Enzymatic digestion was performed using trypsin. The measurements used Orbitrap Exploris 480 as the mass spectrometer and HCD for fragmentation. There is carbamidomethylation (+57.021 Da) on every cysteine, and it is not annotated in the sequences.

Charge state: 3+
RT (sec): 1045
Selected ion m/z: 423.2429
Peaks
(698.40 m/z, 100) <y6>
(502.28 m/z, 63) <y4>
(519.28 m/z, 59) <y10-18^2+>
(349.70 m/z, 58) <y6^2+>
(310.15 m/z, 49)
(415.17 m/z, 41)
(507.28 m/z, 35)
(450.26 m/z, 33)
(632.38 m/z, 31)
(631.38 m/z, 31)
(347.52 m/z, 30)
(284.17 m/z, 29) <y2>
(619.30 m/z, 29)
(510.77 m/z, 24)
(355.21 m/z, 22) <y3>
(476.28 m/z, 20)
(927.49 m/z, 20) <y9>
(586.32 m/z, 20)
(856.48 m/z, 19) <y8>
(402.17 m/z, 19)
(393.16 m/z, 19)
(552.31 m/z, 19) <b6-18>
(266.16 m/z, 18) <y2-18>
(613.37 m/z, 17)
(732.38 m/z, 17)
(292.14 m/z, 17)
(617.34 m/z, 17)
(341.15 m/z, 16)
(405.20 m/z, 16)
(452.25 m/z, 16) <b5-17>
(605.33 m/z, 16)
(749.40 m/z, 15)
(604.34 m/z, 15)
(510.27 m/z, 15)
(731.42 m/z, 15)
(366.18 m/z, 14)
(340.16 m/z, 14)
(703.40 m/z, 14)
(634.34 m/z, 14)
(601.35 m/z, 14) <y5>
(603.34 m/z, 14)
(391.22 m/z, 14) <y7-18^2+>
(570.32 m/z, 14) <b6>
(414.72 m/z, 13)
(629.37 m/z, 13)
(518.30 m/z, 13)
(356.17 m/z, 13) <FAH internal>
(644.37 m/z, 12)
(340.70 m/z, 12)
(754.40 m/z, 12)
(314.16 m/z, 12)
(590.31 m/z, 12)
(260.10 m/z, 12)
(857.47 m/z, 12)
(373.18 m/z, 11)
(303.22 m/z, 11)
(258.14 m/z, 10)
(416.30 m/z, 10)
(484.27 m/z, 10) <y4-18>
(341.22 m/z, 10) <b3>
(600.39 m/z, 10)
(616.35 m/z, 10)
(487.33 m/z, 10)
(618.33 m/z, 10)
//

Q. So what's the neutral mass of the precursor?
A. Neutral mass: 1266.707 Da; formula: (m/z − 1.00728) × 3.

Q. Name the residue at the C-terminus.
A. K, that is, lysine.

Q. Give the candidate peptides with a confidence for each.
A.
1) LVQAGTPVFAHK	secure, 99%

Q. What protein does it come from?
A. Adenosylhomocysteinase (ahcY, Q1CY84), residues 97 to 108.

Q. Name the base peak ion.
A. At m/z 698.40 the ion is y6, which denotes the last 6 residues (PVFAHK), charge 1+.

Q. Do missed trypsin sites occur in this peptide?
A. There are none.

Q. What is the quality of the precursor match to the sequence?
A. The error is -1.2 ppm relative to the theoretical m/z of 423.2434.